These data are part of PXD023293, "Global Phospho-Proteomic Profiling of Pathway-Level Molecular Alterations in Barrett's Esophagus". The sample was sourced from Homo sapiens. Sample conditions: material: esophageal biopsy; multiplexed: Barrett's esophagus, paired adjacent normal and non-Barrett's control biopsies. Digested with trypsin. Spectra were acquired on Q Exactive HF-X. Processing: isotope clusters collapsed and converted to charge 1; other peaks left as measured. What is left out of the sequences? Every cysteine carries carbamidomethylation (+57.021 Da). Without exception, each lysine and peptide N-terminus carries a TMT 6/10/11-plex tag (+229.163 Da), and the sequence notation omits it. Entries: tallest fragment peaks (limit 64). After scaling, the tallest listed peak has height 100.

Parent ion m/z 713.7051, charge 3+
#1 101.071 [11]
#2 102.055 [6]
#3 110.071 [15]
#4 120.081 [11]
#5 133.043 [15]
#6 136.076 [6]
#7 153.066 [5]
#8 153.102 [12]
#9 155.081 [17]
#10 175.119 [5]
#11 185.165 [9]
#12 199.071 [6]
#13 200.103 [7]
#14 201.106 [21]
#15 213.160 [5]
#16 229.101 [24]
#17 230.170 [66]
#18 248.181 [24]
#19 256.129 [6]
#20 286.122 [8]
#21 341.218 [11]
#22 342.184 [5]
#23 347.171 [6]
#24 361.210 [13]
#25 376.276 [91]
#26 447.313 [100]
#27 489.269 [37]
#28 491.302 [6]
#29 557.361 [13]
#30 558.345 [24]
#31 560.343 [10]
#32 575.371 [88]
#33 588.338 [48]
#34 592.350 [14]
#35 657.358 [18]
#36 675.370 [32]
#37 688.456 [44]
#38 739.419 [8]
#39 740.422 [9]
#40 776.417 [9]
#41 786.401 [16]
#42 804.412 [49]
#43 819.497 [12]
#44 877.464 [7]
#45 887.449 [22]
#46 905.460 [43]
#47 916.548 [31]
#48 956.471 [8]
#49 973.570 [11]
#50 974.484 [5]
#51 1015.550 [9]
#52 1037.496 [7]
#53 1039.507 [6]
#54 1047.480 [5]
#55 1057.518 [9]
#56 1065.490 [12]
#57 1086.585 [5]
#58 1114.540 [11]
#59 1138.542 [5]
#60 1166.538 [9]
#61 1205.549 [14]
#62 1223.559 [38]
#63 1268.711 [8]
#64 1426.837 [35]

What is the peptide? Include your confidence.
1. MQVSETCTGPMLQAK, very strong, 99%

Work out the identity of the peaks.
mz,ion
101.071,imm Q
102.055,imm E
133.043,imm C(cam)
155.081,internal-GP
200.103,internal-QA
201.106,internal-PM-CO
229.101,internal-PM
230.170,cleaved tag
256.129,internal-TGP
286.122,internal-GPM
342.184,internal-PML
361.210,b1
376.276,y1
447.313,y2
489.269,b2
557.361,y3-H2O
558.345,y3-NH3
560.343,a3
575.371,y3
588.338,b3
657.358,b4-H2O
675.370,b4
688.456,y4
776.417,a5
786.401,b5-H2O
804.412,b5
819.497,y5
877.464,a6
887.449,b6-H2O
905.460,b6
916.548,y6
973.570,y7
1037.496,a7
1047.480,b7-H2O
1065.490,b7
1138.542,a8
1166.538,b8
1205.549,b9-H2O
1223.559,b9

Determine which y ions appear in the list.
y1, y2, y3, y4, y5, y6 and y7.

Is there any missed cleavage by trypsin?
No site was missed.

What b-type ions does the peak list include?
b1, b2, b3, b4, b5, b6, b7, b8 and b9.